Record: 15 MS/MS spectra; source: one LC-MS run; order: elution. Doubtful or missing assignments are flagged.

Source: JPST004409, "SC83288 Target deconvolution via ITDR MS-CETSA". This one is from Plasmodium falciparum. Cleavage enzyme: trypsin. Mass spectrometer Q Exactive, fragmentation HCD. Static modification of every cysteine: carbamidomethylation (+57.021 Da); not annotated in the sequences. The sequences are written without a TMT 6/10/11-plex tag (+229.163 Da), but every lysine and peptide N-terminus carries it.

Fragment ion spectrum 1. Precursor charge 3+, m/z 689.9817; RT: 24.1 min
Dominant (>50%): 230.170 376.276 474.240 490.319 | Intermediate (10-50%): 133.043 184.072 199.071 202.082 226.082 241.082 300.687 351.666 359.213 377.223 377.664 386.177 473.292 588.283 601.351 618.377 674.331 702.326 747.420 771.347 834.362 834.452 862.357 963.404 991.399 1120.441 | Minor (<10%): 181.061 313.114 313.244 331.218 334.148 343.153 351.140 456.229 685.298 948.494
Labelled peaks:
376.276	y1
490.319	y2
618.377	y3
747.420	y4
834.452	y5
948.494	y6
359.213	b1
474.240	b2
588.283	b3
702.326	b4
862.357	b5
991.399	b6
1120.441	b7
473.292	y2-NH3
601.351	y3-NH3
456.229	b2-H2O
685.298	b4-NH3
331.218	a1
674.331	a4
834.362	a5
963.404	a6
184.072	int(NS-H2O)
202.082	int(NS)
133.043	immonium C(cam)
230.170	whole tag
Candidates, best first: {"EN(deam)NNCEENSEQNK": "98%"}
Residues whose order the peaks leave open: none

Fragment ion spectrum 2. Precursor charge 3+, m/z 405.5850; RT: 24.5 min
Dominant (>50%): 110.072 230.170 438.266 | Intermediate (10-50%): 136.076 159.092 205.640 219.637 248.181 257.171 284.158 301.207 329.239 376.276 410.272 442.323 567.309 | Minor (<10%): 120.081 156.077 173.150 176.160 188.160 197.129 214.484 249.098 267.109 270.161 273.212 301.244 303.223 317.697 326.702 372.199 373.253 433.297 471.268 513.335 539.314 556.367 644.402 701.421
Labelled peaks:
376.276	y1
513.335	y2
257.171	y2++
329.239	b1
442.323	b2
556.367	b3
301.244	a1
110.072	immonium H
230.170	whole tag
Candidates, best first: {"VINSGHK at M+2": "65%", "VIN(deam)SGHK at M+1": "25%"}

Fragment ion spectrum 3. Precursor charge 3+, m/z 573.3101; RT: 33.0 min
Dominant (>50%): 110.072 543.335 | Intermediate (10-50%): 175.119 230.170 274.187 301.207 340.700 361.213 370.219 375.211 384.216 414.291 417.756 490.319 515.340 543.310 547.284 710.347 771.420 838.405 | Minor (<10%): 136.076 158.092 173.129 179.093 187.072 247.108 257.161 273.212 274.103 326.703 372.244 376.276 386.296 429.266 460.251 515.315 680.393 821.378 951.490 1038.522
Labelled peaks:
376.276	y1
490.319	y2
301.207	b1
372.244	b2
429.266	b3
543.310	b4
771.420	b6
273.212	a1
515.315	a4
230.170	whole tag
Candidates, best first: {"AAGNLDVN(deam)NENK": "50%", "AAGNLDVNN(deam)ENK": "35%"}

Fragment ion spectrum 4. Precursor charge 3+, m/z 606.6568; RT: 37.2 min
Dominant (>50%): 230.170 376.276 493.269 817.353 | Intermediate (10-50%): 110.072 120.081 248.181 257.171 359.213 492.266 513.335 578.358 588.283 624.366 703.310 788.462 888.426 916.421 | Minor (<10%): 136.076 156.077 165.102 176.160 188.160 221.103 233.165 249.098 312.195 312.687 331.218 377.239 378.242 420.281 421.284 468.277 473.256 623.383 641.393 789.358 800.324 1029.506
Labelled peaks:
376.276	y1
513.335	y2
257.171	y2++
641.393	y3
788.462	y4
359.213	b1
473.256	b2
588.283	b3
703.310	b4
817.353	b5
916.421	b6
1029.506	b7
623.383	y3-H2O
624.366	y3-NH3
312.687	y3-NH3++
800.324	b5-NH3
331.218	a1
789.358	a5
888.426	a6
110.072	immonium H
120.081	immonium F
230.170	whole tag
Candidates, best first: {"ENDDNVLFQHK at M+1": "99%"}
Residues whose order the peaks leave open: none

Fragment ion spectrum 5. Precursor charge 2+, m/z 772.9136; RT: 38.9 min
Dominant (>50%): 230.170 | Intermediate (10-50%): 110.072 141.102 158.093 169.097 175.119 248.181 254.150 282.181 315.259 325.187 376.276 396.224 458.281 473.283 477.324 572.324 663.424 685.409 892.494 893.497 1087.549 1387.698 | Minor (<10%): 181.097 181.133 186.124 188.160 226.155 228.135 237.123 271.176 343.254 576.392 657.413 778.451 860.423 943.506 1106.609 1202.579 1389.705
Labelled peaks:
175.119	y1
473.283	y4
860.423	y8
1087.549	y10
1202.579	y11
343.254	b1
458.281	b2
572.324	b3
685.409	b4
943.506	b7
158.093	y1-NH3
271.176	y2-NH3
315.259	a1
657.413	a4
230.170	whole tag
Candidates, best first: {"IN(deam)NISGNENALR": "99%"}
Residues whose order the peaks leave open: S5-N7, N9-L11

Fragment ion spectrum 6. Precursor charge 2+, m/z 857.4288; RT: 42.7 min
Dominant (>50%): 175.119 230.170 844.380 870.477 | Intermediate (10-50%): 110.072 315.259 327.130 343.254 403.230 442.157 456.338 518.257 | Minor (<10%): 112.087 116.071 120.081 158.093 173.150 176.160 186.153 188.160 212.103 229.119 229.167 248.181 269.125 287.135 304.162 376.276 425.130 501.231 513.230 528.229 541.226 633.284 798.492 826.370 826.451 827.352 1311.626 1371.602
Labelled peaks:
175.119	y1
304.162	y2
403.230	y3
518.257	y4
633.284	y5
844.380	y7
1371.602	y12
343.254	b1
456.338	b2
870.477	b6
1311.626	b10
158.093	y1-NH3
287.135	y2-NH3
501.231	y4-NH3
826.370	y7-H2O
827.352	y7-NH3
315.259	a1
212.103	int(PN)
229.119	int(VE)
327.130	int(DPN)
442.157	int(DPND)
541.226	int(PNDDV)
112.087	immonium R-NH3
230.170	whole tag
Candidates, best first: {"ILTN(-nh3)TDPNDDVER": "70%", "none of these": "30%"}

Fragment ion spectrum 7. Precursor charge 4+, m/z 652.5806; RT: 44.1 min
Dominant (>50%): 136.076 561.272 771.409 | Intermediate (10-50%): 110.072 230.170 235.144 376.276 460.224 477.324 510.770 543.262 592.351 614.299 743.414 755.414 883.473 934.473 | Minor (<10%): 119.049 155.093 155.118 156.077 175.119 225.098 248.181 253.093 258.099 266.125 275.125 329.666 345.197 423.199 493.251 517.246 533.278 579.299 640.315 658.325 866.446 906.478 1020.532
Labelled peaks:
376.276	y1
477.324	y2
592.351	y3
755.414	y4
883.473	y5
1020.532	y6
510.770	y6++
579.299	y7++
345.197	b1
460.224	b2
561.272	b3
658.325	b4
771.409	b5
934.473	b6
866.446	y5-NH3
543.262	b3-H2O
640.315	b4-H2O
533.278	a3
743.414	a5
906.478	a6
225.098	int(N(deam)H-CO)
253.093	int(N(deam)H)
266.125	int(HQ)
275.125	int(HH)
423.199	int(GIN(deam)H)
110.072	immonium H
136.076	immonium Y
230.170	whole tag
Candidates, best first: {"DDTPIYVMGIN(deam)HHQYDTK at M+1": "90%"}
Residues whose order the peaks leave open: V7-N11

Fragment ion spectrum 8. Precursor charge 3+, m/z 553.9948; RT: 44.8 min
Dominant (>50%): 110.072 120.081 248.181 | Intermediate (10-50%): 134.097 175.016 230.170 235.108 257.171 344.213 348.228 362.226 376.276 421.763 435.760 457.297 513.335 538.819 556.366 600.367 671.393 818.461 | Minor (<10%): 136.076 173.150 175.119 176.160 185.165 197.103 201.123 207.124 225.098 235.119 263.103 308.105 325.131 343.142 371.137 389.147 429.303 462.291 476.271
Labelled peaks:
376.276	y1
513.335	y2
257.171	y2++
600.367	y3
344.213	b1
457.297	b2
556.366	b3
671.393	b4
818.461	b5
429.303	a2
197.103	int(SH-CO)
225.098	int(SH)
235.108	int(N(deam)F-CO)
263.103	int(N(deam)F)
110.072	immonium H
120.081	immonium F
230.170	whole tag
Candidates, best first: {"NLVN(deam)FLQSHK at M+1": "90%"}
Residues whose order the peaks leave open: L6-Q7

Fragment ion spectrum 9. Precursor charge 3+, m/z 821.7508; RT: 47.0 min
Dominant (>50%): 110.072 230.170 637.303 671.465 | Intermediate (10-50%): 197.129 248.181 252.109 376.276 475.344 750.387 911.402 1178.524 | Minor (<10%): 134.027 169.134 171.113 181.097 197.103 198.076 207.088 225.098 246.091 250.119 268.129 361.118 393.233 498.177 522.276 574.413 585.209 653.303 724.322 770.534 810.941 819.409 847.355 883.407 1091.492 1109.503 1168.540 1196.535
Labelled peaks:
376.276	y1
475.344	y2
574.413	y3
671.465	y4
770.534	y5
393.233	b1
522.276	b2
637.303	b3
750.387	b4
724.322	b10++
847.355	b12++
169.134	int(VP-CO)
197.103	int(SH-CO)
197.129	int(VP)
207.088	int(SH-H2O)
225.098	int(SH)
110.072	immonium H
230.170	whole tag
Candidates, best first: {"YEDICPTSHN(deam)MDVPVVK": "90%"}
Residues whose order the peaks leave open: C5-N10, M11-D12

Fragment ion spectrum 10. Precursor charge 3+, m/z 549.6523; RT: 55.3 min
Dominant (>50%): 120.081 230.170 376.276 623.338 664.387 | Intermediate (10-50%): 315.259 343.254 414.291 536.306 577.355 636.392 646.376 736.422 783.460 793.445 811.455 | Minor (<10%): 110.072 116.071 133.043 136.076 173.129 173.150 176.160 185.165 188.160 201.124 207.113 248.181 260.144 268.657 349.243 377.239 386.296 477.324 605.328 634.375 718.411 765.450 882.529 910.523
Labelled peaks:
376.276	y1
536.306	y2
268.657	y2++
623.338	y3
736.422	y4
343.254	b1
414.291	b2
577.355	b3
664.387	b4
811.455	b5
910.523	b6
260.144	y2-NH3++
605.328	y3-H2O
718.411	y4-H2O
646.376	b4-H2O
793.445	b5-H2O
315.259	a1
386.296	a2
636.392	a4
783.460	a5
882.529	a6
173.129	int(LS-CO)
201.124	int(LS)
120.081	immonium F
133.043	immonium C(cam)
136.076	immonium Y
230.170	whole tag
Candidates, best first: {"LAYSFVLSCK at M+1": "99%"}
Residues whose order the peaks leave open: none

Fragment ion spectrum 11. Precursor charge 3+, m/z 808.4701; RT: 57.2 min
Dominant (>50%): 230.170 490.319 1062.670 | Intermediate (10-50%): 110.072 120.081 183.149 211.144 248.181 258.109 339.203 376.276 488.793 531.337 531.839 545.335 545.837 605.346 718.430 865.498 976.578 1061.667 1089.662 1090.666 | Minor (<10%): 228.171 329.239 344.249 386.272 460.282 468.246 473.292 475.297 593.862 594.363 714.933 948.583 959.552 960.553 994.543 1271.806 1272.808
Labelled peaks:
376.276	y1
490.319	y2
605.346	y3
718.430	y4
865.498	y5
994.543	y6
386.272	b1
460.282	b6++
976.578	b7
488.793	b7++
1089.662	b8
545.335	b8++
593.862	b9++
473.292	y2-NH3
959.552	b7-NH3
948.583	a7
1061.667	a8
339.203	int(PLQ)
468.246	int(PLQE)
120.081	immonium F
230.170	whole tag
545.837	b8++ isotope
594.363	b9++ isotope
960.553	b7-NH3 isotope
1062.670	a8 isotope
1090.666	b8 isotope
Candidates, best first: {"RYITVGGIPLQEFIN(deam)NK at M+2": "75%", "none of these": "25%"}

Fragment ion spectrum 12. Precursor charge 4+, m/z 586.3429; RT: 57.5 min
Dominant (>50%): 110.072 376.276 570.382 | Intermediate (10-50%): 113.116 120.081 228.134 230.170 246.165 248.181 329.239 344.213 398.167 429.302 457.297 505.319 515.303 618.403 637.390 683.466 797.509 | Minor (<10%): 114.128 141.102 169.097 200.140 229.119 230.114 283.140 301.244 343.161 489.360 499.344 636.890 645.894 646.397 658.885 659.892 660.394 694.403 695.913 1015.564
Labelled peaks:
376.276	y1
505.319	y2
618.403	y3
1015.564	y7
344.213	b1
457.297	b2
570.382	b3
683.466	b4
797.509	b5
429.302	a2
283.140	int(PAN)
343.161	int(NLD)
398.167	int(PAND)
230.170	whole tag
Candidates, best first: {"NLLINLDATQPANDLEK at M+2": "90%"}
Residues whose order the peaks leave open: L6-Q10, P11-D14

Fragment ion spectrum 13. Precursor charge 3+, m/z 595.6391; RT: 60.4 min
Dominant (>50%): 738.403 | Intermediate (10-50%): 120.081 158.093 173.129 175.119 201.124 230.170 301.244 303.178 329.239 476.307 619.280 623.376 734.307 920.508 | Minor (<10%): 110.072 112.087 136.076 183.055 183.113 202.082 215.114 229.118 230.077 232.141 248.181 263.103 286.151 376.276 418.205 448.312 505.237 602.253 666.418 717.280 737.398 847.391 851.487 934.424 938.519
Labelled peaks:
175.119	y1
232.141	y2
303.178	y3
418.205	y4
505.237	y5
619.280	y6
734.307	y7
847.391	y8
934.424	y9
329.239	b1
476.307	b2
623.376	b3
738.403	b4
851.487	b5
938.519	b6
158.093	y1-NH3
215.114	y2-NH3
286.151	y3-NH3
602.253	y6-NH3
717.280	y7-NH3
920.508	b6-H2O
301.244	a1
448.312	a2
173.129	int(IS-CO)
183.113	int(IS-H2O)
201.124	int(IS)
202.082	int(NS)
229.118	int(DI)
230.077	int(DN)
263.103	int(FD)
112.087	immonium R-NH3
120.081	immonium F
230.170	whole tag
Candidates, best first: {"VFFDISIDNSN(deam)AGR": "99%"}
Residues whose order the peaks leave open: none

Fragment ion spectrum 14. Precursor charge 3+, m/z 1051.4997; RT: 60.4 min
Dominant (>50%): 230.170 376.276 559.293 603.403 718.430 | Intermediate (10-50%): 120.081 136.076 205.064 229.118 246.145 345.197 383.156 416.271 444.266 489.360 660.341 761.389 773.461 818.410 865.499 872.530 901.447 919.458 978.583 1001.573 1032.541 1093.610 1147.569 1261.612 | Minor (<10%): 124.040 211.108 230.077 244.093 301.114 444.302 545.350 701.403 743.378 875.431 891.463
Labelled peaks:
376.276	y1
489.360	y2
603.403	y3
718.430	y4
865.499	y5
978.583	y6
1093.610	y7
345.197	b1
444.266	b2
559.293	b3
660.341	b4
761.389	b5
818.410	b6
919.458	b7
1032.541	b8
1147.569	b9
1261.612	b10
701.403	y4-NH3
743.378	b5-H2O
901.447	b7-H2O
416.271	a2
891.463	a7
229.118	int(LD)
230.077	int(DN)
244.093	int(NE)
301.114	int(GNE)
120.081	immonium F
136.076	immonium Y
230.170	whole tag
Candidates, best first: {"DVDTTGTLDNYGMGNEM(ox)DIFN(deam)NLK": "50%", "DVDTTGTLDNYGM(ox)GNEMDIFN(deam)NLK": "45%"}

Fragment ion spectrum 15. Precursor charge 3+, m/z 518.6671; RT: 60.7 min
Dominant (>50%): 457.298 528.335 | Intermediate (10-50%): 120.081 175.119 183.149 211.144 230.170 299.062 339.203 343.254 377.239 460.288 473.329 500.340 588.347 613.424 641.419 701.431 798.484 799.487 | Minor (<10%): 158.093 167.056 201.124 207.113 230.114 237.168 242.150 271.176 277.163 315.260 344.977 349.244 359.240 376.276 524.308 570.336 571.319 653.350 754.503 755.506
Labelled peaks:
175.119	y1
359.240	y3
460.288	y4
588.347	y5
701.431	y6
798.484	y7
343.254	b1
457.298	b2
528.335	b3
641.419	b4
754.503	b5
158.093	y1-NH3
271.176	y2-NH3
570.336	y5-H2O
571.319	y5-NH3
315.260	a1
500.340	a3
613.424	a4
183.149	int(IP-CO)
211.144	int(IP)
230.114	int(QT)
242.150	int(LQ)
339.203	int(PLQ)
230.170	whole tag
755.506	b5 isotope
799.487	y7 isotope
Candidates, best first: {"LNALIPLQTALR at M+2": "99%"}
Residues whose order the peaks leave open: A10-L11